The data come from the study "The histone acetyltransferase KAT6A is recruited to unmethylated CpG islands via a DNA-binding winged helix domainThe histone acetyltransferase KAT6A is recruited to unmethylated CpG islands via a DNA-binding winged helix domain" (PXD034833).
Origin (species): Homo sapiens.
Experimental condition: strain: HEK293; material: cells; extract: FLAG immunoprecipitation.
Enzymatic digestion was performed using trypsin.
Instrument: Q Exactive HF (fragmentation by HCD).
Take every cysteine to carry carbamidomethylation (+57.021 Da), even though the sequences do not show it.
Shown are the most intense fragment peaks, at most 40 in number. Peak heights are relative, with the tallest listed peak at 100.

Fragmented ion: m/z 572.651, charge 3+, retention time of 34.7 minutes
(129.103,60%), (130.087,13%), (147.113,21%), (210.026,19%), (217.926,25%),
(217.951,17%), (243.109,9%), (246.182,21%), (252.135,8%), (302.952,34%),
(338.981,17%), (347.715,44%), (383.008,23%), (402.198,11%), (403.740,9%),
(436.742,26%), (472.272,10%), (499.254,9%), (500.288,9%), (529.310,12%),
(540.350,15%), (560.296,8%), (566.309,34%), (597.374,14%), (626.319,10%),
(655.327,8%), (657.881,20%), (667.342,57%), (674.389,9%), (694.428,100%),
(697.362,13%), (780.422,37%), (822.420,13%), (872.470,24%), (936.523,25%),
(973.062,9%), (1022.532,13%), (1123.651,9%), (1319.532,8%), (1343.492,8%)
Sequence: KASDPPAIGGQPGPPAKK (90%)
Modifications: none | Calculated monoisotopic mass: 1714.9366 Da | Matched intensity: 56% | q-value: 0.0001 | Protein: Protein Daple (CCDC88C, Q9P219) | Position in protein: 1702-1719 | Order not fixed by the main ion series: K1-D4, P6-A7, G9-Q11, P14-K17
Identified fragments:
(129.103,60%) (y1-H2O), (130.087,13%) (y1-NH3), (147.113,21%) (y1), (210.026,19%) (?), (217.926,25%) (?),
(217.951,17%) (?), (243.109,9%) (internal GGQ), (246.182,21%) (?), (252.135,8%) (internal PGP), (302.952,34%) (?),
(338.981,17%) (?), (347.715,44%) (y7++), (383.008,23%) (?), (402.198,11%) (b4), (403.740,9%) (?),
(436.742,26%) (?), (472.272,10%) (?), (499.254,9%) (b5), (500.288,9%) (?), (529.310,12%) (?),
(540.350,15%) (y5), (560.296,8%) (b12++), (566.309,34%) (?), (597.374,14%) (y6), (626.319,10%) (?),
(655.327,8%) (?), (657.881,20%) (y14++), (667.342,57%) (b7), (674.389,9%) (?), (694.428,100%) (y7),
(697.362,13%) (?), (780.422,37%) (b8), (822.420,13%) (?), (872.470,24%) (?), (936.523,25%) (y10),
(973.062,9%) (?), (1022.532,13%) (b11), (1123.651,9%) (?), (1319.532,8%) (?), (1343.492,8%) (?)